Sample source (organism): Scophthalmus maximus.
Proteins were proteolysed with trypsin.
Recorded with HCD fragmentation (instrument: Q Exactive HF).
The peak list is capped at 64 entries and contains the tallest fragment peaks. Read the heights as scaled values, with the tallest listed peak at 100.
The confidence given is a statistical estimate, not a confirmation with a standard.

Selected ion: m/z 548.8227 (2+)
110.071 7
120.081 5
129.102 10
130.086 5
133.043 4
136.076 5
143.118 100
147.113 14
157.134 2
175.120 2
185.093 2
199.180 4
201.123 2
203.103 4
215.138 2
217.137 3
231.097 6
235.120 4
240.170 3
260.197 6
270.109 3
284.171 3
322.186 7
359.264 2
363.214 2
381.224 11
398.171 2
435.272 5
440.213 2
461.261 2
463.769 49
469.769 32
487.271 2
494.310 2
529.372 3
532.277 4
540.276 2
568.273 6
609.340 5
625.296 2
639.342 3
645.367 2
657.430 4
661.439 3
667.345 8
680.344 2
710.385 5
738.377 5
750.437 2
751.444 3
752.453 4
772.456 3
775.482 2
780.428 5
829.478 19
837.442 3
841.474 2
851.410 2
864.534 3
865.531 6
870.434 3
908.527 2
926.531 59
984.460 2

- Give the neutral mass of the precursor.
  With 1.00728 as the proton mass, (m/z − 1.00728) × 2 = 1095.631 Da.

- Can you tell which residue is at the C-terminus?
  Lysine [K].

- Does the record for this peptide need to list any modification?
  Yes, this peptide carries carbamidomethylation on the N-terminus.

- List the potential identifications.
  (+57.02)-LPGDQGLVLK 0.90

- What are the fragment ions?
  129.102 [y1-H2O+]; 130.086 [y1-NH3+]; 143.118 [a1+]; 147.113 [y1+]; 240.170 [a2+]; 260.197 [y2+]; 270.109 [internal PGD]; 359.264 [y3+]; 440.213 [b4+]; 463.769 [y9++]; 529.372 [y5+]; 540.276 [a5+]; 568.273 [b5+]; 625.296 [b6+]; 657.430 [y6+]; 710.385 [a7+]; 738.377 [b7+]; 772.456 [y7+]; 829.478 [y8+]; 837.442 [b8+]; 908.527 [y9-H2O+]; 926.531 [y9+]

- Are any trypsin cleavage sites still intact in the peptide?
  Missed sites: 0.

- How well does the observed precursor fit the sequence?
  With a calculated m/z of 548.8217, the error comes to +1.9 ppm.